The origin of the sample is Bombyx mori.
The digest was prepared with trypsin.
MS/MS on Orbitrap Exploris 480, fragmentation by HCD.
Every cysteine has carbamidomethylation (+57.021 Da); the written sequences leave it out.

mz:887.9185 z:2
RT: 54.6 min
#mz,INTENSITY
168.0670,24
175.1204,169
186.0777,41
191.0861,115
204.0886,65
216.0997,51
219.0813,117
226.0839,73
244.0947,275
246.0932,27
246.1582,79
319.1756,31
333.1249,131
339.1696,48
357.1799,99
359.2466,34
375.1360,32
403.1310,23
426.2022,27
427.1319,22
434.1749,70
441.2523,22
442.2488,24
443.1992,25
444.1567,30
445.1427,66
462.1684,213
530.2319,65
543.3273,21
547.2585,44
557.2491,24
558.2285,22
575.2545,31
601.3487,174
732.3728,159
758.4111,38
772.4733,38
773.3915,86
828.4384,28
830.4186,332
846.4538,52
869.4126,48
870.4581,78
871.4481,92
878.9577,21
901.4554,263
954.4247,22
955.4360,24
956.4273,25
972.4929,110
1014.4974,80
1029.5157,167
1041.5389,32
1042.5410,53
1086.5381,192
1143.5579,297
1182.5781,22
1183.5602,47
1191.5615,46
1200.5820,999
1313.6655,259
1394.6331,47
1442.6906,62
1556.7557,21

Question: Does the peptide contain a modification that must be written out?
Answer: No modifications to list.

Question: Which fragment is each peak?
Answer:
y1	175.1204
a2	191.0861
internal NE-CO	216.0997
b2	219.0813
internal NE-H2O	226.0839
internal NE	244.0947
internal MN	246.0932
y2	246.1582
b3	333.1249
internal NEL-H2O	339.1696
internal NEL	357.1799
y3	359.2466
internal MNE	375.1360
a4	434.1749
b4-H2O	444.1567
b4-NH3	445.1427
b4	462.1684
a5	547.2585
b5-H2O	557.2491
b5-NH3	558.2285
b5	575.2545
y5	601.3487
y7	773.3915
y8	830.4186
y9	901.4554
y10	972.4929
y11	1029.5157
y12	1086.5381
y13	1143.5579
y14-H2O	1182.5781
y14-NH3	1183.5602
y14	1200.5820
y15	1313.6655
y17	1556.7557

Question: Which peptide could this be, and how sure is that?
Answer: SMNELGGGGAAGGDNQLAR
Confidence: 99%